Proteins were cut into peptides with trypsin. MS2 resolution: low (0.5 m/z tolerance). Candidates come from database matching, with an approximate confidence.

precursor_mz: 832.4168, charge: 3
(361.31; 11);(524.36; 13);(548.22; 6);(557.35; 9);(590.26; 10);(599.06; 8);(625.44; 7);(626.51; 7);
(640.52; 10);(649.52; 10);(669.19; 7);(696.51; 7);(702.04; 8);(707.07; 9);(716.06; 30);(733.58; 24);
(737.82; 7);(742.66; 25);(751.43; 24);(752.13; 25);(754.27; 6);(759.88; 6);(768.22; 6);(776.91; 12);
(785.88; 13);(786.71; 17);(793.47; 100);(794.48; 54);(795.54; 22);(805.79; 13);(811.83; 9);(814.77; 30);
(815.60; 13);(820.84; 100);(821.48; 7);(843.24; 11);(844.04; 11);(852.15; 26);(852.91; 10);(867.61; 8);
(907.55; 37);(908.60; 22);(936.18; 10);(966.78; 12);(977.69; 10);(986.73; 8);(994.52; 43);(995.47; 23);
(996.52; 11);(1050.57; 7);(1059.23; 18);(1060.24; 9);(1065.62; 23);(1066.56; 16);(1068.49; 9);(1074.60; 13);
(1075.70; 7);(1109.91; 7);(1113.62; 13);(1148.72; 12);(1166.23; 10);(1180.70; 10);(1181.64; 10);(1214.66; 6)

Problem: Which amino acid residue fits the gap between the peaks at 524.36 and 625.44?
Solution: Here the gap is 101.08, a match for threonine (T) with its residue mass of 101.05.

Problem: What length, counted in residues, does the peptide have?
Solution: Number of residues: 23.

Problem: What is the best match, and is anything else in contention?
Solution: VTM(ox)SEVVHLTTTDASNPATYTIK
Match confidence: firm

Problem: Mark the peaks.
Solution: y(3) (361.31), y(4) (524.36), y(5) (625.44), y(6) (696.51), y(7) (793.47), y(8) (907.55), y(9) (994.52), y(10) (1065.62), y(11) (1180.70), y(16)^2 (867.61), y(18)^2 (966.78), y(20)^2 (1074.60), b(10) (1113.62), b(10)^2 (557.35), b(11) (1214.66), b(13)^2 (716.06), b(14)^2 (751.43), b(16)^2 (852.15), b(18)^2 (936.18), b(19)^2 (986.73), y(14)-H2O^2 (733.58), b(11)-H2O^2 (599.06), b(12)-H2O^2 (649.52), b(13)-H2O^2 (707.07), b(15)-H2O^2 (785.88), b(19)-H2O^2 (977.69), b(20)-H2O^2 (1059.23), b(22)-H2O^2 (1166.23), y(14)^2 or b(14)-H2O^2 (742.66), y(7) 13C (794.48), y(8) 13C (908.60), y(9) 13C (995.47), y(10) 13C (1066.56)

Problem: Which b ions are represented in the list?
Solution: b10, b11, b13, b14, b16, b18 and b19.

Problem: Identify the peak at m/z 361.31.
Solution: Assignment for m/z 361.31: y(3), i.e. the last 3 residues (TIK), charge 1+.